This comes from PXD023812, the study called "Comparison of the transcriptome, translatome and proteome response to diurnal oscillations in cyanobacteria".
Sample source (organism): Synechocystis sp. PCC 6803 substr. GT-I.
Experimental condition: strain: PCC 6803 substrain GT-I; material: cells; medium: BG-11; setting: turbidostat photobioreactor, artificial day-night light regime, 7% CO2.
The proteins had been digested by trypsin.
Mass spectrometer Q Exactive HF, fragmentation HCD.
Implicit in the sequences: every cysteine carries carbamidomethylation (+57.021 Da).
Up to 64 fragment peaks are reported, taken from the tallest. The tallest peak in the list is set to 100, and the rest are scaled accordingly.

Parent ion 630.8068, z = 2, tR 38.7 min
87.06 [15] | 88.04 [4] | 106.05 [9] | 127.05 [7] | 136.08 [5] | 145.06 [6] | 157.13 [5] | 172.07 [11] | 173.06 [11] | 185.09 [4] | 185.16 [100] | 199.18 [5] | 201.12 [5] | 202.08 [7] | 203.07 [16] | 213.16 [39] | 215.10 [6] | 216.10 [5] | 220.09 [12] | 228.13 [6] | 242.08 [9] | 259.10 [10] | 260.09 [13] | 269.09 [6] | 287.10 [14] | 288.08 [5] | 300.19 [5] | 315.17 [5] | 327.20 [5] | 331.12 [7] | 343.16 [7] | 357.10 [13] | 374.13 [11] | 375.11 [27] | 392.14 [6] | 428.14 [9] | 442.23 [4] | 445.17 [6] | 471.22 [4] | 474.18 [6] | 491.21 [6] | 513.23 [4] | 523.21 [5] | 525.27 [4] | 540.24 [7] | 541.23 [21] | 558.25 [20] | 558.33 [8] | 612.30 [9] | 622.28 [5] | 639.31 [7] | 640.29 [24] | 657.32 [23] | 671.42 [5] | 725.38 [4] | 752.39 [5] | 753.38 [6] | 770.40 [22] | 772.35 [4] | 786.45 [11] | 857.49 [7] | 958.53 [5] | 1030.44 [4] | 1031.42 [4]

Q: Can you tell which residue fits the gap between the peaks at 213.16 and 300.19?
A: The peaks are 87.03 apart, matching serine (S) with residue mass 87.03.

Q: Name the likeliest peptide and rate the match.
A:
1. VISGADNLVN[+0.9840]GNS	good

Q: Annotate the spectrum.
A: y1 at 106.05, y2 at 220.09, y4 at 392.14, y5 at 491.21, b2 at 213.16, b3 at 300.19, b7 at 657.32, b8 at 770.40, y1-H2O at 88.04, y2-H2O at 202.08, y2-NH3 at 203.07, y3-H2O at 259.10, y3-NH3 at 260.09, y4-H2O at 374.13, y4-NH3 at 375.11, y5-NH3 at 474.18, y11-H2O at 1030.44, y11-NH3 at 1031.42, b6-H2O at 525.27, b7-H2O at 639.31, b7-NH3 at 640.29, b8-H2O at 752.39, b8-NH3 at 753.38, a2 at 185.16, internal-SG-H2O at 127.05, internal-SG at 145.06, internal-GN at 172.07, internal-N[+0.9840]G at 173.06, internal-IS at 201.12, internal-VN[+0.9840] at 215.10, internal-SGA at 216.10, internal-NL at 228.13, internal-N[+0.9840]GN at 287.10, internal-NLV at 327.20, internal-SGAD at 331.12, internal-DNL at 343.16, internal-DNLV at 442.23, immonium N at 87.06

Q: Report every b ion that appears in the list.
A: b2, b3, b7 and b8.

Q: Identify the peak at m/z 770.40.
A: The ion observed at m/z 770.40 is b8. It represents the first 8 residues (VISGADNL), charge 1+.

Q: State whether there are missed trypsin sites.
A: No missed sites.